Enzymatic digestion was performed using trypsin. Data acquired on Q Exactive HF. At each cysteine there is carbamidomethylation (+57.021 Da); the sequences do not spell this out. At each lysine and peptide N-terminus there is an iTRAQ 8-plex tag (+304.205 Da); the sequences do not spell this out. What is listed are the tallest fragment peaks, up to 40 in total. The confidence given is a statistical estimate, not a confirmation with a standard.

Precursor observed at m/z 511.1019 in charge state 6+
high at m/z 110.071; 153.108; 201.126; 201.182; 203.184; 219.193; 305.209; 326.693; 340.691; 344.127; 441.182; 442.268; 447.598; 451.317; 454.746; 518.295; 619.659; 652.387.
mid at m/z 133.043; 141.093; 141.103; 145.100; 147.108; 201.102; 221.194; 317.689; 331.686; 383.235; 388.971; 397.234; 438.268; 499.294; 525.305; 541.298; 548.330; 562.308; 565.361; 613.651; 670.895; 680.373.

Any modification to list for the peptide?
None.

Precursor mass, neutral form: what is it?
Using (m/z − 1.00728) × 6, the mass is 3060.568 Da.

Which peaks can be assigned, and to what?
mz,ion
110.071,imm. H
133.043,imm. C(cam)
305.209,intact tag
317.689,y3-H2O++
331.686,b3-H2O++
340.691,b3++
344.127,PMD internal
383.235,y4++
397.234,b4++
441.182,PPMD internal
442.268,b1
447.598,b6+++
451.317,y1
454.746,b5++
518.295,b8+++
525.305,b2-H2O
548.330,y2-NH3
565.361,y2
619.659,b11+++
652.387,y3
670.895,b6++
680.373,b3

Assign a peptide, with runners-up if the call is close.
{"HTHIDKPDCSGPPMDISNK": "confident"}

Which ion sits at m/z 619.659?
m/z 619.659, ion b11+++, the first 11 residues (HTHIDKPDCSG), charge 3+.

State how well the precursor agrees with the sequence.
Calculation gives m/z 511.1054, hence an error of -6.9 ppm.

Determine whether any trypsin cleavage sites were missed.
Missed sites: 0.